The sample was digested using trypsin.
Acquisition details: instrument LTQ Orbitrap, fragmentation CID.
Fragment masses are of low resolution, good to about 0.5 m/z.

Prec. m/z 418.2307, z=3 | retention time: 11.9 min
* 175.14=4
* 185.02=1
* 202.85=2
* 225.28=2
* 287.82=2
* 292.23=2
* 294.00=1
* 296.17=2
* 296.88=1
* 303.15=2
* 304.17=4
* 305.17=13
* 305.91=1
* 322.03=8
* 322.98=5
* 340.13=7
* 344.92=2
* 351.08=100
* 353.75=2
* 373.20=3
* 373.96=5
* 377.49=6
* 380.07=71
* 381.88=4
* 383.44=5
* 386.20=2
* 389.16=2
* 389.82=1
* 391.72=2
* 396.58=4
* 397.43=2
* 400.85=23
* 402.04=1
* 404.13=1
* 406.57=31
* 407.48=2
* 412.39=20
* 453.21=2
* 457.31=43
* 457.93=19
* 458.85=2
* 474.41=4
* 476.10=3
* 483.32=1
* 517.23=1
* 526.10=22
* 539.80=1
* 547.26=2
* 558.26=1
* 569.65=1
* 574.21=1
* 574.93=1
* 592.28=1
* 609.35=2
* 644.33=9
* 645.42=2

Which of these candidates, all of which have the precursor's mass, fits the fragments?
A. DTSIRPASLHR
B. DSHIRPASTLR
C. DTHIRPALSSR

Candidate B.

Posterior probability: 0.99
Annotated peaks: 305.17 b5++, 340.13 b3, 351.08 y9+++, 380.07 y10+++, 400.85 y7++, 412.39 precursor-H2O+++, 453.21 b4, 457.31 y8++, 526.10 y9++, 609.35 b5, 644.33 y6, 645.42 y6 13C